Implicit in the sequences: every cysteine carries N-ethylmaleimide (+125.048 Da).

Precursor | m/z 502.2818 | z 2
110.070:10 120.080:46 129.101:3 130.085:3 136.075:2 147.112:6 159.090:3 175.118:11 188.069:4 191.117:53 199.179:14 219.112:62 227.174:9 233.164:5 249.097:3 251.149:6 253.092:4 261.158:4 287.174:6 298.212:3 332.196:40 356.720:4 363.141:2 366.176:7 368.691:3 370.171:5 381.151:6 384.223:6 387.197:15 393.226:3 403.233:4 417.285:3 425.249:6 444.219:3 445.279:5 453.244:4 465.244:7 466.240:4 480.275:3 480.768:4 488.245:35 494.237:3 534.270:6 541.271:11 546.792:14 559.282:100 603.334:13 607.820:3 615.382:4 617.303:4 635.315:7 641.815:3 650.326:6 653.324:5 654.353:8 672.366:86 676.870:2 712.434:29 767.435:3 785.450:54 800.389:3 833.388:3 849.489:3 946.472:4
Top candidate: AFLLATPDR
Confidence in the match: almost certain
Modifications: none
Chemical formula: C46H74N12O13
Calculated mass: 1002.5498 Da
Mass error: -0.8 ppm
Intensity explained: 73%
Cleavages seen: 6 of 8
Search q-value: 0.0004
Precursor neutral mass: 1002.549 Da
Annotated peaks: 120.080 = imm. F; 175.118 = y1; 191.117 = a2; 199.179 = int LL-28; 219.112 = b2; 227.174 = int LL; 233.164 = int FL-28; 261.158 = int FL; 298.212 = int LLA; 332.196 = b3; 370.171 = y3-17; 384.223 = y7-18^2+; 387.197 = y3; 393.226 = y7^2+; 417.285 = a4; 445.279 = b4; 488.245 = y4; 541.271 = y5-18; 559.282 = y5; 654.353 = y6-18; 672.366 = y6; 767.435 = y7-18; 785.450 = y7

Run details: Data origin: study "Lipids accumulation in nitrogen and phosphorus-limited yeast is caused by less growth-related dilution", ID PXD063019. Species listed for the study: Yarrowia lipolytica and Rhodotorula toruloides. Sample conditions: strain: IFO0880; material: cells; method: label-free data-dependent acquisition, Orbitrap Fusion Lumos. Protein digestion was performed with trypsin. Fragmentation was done with HCD.